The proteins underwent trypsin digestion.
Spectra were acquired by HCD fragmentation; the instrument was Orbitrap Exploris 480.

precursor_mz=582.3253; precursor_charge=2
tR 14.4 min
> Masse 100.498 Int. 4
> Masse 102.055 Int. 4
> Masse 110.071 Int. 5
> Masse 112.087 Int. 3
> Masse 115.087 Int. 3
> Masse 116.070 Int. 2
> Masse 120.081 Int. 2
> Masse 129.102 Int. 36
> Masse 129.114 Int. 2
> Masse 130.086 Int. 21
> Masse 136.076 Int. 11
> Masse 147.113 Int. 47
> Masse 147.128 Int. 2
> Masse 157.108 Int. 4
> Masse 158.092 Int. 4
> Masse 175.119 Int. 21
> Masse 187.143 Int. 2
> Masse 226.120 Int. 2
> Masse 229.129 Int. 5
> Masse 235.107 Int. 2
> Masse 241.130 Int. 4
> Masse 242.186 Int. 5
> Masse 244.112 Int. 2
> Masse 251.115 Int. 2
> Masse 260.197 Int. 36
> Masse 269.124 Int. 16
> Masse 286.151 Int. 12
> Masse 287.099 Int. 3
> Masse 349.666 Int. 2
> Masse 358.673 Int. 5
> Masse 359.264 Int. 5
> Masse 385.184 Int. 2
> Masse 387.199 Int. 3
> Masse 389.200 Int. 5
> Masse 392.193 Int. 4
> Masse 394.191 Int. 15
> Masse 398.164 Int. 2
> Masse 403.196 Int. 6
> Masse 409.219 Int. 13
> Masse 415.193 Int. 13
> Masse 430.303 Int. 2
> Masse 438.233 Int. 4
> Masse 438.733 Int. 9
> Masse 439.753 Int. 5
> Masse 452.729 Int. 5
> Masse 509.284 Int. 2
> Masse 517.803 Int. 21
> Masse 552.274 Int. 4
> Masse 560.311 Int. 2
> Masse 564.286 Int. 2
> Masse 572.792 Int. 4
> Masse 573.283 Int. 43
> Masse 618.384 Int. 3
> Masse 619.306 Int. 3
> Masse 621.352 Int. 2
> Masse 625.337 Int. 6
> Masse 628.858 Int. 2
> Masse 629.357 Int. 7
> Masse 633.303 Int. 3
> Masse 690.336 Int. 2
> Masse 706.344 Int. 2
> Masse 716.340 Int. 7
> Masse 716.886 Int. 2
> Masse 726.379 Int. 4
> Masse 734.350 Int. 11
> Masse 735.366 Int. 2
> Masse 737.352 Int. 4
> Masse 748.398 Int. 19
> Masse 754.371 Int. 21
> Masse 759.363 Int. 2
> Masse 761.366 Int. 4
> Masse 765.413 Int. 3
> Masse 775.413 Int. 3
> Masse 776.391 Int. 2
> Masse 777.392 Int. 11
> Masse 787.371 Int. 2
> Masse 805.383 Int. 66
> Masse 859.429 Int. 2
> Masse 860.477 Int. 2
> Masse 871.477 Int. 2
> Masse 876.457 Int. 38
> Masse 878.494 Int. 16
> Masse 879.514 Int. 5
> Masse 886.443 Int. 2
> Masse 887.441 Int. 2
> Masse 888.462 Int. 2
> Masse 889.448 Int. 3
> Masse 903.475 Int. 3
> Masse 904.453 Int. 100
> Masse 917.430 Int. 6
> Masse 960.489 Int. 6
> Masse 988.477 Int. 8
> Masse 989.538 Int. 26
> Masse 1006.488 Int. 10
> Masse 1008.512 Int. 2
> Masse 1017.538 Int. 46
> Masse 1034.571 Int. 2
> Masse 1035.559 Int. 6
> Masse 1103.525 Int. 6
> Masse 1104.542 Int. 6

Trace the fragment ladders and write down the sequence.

A precursor at m/z 582.3253 with charge 2+ means a neutral mass of 1162.636 Da.

Reading from the C-terminal end, the y series starts at water plus a proton (19.018):
y1 147.113: +128.095 = K
y2 260.197: +113.084 = L/I
y3 359.264: +99.067 = V
y4 430.303: +71.039 = A
y6 618.384: +188.081 = perhaps G + M, or S + T (order unknown)
y8 878.494: +260.110 = perhaps L/I + M(+15.99), or P + Y (order unknown)
Remaining mass between the last y ion and MH+: 285.15 = perhaps E + R, or V + W (order unknown)

We read the b series from the N-terminus, starting from a proton (1.007):
b2 286.151: +285.144 = perhaps E + R, or V + W (order unknown)
b 633.303: +347.152 = a gap of unknown composition
b 734.350: +101.047 = T
b 805.383: +71.033 = A
b 904.453: +99.070 = V
b 1017.538: +113.085 = L/I
End of the b ladder to MH+ - H2O: 128.09 = K

Across the two ladders, b 633.303 to the complement of y 618.384: 87.04 = S

These singly charged ions give only part of the sequence: <gap 285.144><gap 260.110>STAVLK. Any L could be I.

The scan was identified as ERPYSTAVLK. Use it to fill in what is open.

ER accounts for the 285.144 gap (calc. 285.144).
PY accounts for the 260.110 gap (calc. 260.116).
Peptide mass: 1162.635 Da (calculated).

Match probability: 99%
Assigned peaks: 102.055 a1 | 112.087 R-NH3 immonium | 129.102 y1-H2O | 129.114 R immonium | 130.086 y1-NH3 | 136.076 Y immonium | 147.113 y1 | 242.186 y2-H2O | 260.197 y2 | 269.124 b2-NH3 | 286.151 b2 | 358.673 b6-H2O²⁺ | 359.264 y3 | 394.191 b7-H2O²⁺ | 403.196 b7²⁺ | 430.303 y4 | 439.753 y8²⁺ | 452.729 b8²⁺ | 517.803 y9²⁺ | 618.384 y6 | 619.306 PYSTAV internal | 633.303 b5 | 716.340 b6-H2O | 734.350 b6 | 777.392 a7 | 787.371 b7-H2O | 805.383 b7 | 876.457 a8 | 878.494 y8 | 886.443 b8-H2O | 904.453 b8 | 989.538 a9 | 1017.538 b9
Probable second peptide in the scan: REEPLEYAR (2+, m/z 581.80): 175.119 y1 | 409.219 y3 | 415.193 b3 | 748.398 y6 | 754.371 b6 | 917.430 b7 | 988.477 b8 | 1006.488 y8